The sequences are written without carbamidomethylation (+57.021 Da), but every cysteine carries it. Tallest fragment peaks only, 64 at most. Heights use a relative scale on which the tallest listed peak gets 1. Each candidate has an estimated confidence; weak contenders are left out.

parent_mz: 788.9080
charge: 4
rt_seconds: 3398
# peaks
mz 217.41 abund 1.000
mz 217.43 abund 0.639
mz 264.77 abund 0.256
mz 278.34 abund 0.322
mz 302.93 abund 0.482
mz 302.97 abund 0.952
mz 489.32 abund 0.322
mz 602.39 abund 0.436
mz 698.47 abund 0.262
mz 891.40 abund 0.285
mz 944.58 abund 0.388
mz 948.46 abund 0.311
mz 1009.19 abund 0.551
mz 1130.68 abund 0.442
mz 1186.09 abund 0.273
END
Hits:
- KSGLQTDYATEKESADGLQGETQLLVSRK [about even, 60%]
Precursor neutral mass: 3151.603 Da
Assignments: y4 at 489.32, y5 at 602.39, y6-NH3 at 698.47, b17++ at 891.40, y8 at 944.58

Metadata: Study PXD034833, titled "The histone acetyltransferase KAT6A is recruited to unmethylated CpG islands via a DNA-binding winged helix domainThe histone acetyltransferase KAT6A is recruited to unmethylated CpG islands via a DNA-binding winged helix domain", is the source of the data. The specimen is from Homo sapiens. Proteolysis: trypsin. Data were collected with HCD fragmentation on Q Exactive HF.